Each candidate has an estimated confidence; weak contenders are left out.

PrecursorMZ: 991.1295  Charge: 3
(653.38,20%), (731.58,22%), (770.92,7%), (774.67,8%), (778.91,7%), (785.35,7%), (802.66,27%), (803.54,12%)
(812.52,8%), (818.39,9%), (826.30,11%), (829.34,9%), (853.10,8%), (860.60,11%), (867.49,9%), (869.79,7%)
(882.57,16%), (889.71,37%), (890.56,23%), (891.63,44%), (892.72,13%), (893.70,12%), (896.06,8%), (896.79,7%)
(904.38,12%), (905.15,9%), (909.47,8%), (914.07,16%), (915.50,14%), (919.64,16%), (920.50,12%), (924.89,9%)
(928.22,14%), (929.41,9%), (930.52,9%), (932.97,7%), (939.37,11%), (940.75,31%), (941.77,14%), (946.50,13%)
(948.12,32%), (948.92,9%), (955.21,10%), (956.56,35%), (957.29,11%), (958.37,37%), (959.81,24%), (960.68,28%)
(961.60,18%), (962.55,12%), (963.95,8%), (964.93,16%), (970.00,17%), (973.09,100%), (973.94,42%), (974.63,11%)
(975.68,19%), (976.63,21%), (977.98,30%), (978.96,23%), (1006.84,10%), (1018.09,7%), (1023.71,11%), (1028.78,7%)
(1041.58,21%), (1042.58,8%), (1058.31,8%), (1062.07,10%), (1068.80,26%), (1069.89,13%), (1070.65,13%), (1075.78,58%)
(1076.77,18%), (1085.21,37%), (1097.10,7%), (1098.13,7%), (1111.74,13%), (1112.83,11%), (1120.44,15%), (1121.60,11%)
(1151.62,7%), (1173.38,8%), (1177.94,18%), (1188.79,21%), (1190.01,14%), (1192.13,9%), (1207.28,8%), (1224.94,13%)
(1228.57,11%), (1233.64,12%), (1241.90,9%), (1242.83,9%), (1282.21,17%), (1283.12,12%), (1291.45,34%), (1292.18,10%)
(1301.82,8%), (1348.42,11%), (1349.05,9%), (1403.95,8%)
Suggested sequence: LFFHDCFVEGCDGSLLLDASADGAVIEK [probable]
Mods: none
Matched intensity: 19%
Bond coverage: 10 of 27
Precursor neutral mass: 2970.367 Da
Annotation:
* 1075.78 = y11
* 889.71 = y9
* 960.68 = y10
* 802.66 = y8
* 890.56 = y9 13C
* 731.58 = y7
* 1188.79 = y12
* 1076.77 = y11 13C
* 961.60 = y10 13C
* 803.54 = y8 13C
* 1006.84 = b18(2+)
* 1292.18 = b25(2+)
* 1349.05 = b26(2+)
* 1301.82 = y13
* 1207.28 = b23(2+)

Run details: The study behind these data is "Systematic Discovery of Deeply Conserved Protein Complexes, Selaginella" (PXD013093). The origin of the sample is Selaginella moellendorffii. Sample conditions: run type: fraction series; material: green tissue; extract: native protein extract, size exclusion chromatography; fraction: SEC fraction 30. Protein digestion was performed with trypsin. Which instrument? Orbitrap Fusion Lumos. Fragments were measured at unit resolution, so match them within 0.5 m/z.